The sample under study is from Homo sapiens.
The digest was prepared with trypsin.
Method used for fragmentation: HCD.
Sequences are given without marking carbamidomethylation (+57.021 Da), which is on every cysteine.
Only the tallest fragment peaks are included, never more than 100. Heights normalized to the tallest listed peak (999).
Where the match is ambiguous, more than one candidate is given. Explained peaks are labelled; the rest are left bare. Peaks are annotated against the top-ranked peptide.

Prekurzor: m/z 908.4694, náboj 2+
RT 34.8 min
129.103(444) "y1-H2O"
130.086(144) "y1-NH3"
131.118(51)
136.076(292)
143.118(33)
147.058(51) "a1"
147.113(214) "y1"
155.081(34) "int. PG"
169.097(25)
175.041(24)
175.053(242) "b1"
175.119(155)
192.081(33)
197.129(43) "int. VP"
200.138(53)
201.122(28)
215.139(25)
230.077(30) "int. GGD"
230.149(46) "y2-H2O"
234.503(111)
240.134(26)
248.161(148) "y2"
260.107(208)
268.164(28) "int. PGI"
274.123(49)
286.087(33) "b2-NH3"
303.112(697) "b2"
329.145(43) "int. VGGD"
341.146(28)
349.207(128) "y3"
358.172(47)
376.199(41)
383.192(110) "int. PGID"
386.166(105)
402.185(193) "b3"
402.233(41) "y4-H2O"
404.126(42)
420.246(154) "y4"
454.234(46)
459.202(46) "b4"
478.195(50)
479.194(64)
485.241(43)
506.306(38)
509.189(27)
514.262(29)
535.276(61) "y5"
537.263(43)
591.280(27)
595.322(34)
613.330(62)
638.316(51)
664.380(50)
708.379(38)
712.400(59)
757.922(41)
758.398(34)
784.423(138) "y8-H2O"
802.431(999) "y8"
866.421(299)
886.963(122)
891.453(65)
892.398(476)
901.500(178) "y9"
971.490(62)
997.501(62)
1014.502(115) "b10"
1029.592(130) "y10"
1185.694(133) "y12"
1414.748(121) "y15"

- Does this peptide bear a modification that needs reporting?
  Yes. Reportable: carbamylation on the N-terminus.

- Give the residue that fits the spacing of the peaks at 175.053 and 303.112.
  The separation is 128.059, consistent with glutamine (Q) at residue mass 128.059.

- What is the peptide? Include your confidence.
  [Carbamyl]-MQVGGDGVKVPGIDATTK
Confidence: 99%

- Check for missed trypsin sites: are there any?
  The count is 1, after K9.

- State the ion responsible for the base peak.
  Peak at m/z 802.431, assigned y8: the last 8 residues (PGIDATTK), charge 1+.